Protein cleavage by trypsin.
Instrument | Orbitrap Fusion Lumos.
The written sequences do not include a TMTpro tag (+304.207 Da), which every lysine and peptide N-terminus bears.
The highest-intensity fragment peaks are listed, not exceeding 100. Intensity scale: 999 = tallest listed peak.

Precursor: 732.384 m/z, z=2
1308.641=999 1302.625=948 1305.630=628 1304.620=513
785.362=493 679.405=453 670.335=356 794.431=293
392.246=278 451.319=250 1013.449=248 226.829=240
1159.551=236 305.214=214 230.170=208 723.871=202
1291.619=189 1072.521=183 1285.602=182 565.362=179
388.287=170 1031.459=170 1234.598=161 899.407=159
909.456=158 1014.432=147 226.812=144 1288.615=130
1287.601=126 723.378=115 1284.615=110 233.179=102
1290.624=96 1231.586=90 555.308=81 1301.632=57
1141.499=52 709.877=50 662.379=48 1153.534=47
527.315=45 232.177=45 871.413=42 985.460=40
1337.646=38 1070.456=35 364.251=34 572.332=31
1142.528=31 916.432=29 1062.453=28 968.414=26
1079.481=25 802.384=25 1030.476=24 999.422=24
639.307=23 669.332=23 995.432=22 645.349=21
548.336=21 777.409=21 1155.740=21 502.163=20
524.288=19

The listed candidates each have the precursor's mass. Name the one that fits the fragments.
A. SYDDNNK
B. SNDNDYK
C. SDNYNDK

A (SYDDNNK). Matched fragment ions of the b and y series: 12 for A, 4 for B and 4 for C.

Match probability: 0.99
Annotation:
305.214	tag ion
364.251	a1
392.246	b1
451.319	y1
527.315	a2
548.336	y2-NH3
555.308	b2
565.362	y2
662.379	y3-NH3
670.335	b3
679.405	y3
723.378	parent-H2O(2+)
723.871	parent-NH3(2+)
777.409	y4-NH3
785.362	b4
794.431	y4
871.413	a5
899.407	b5
909.456	y5
995.432	b6-H2O
1013.449	b6
1072.521	y6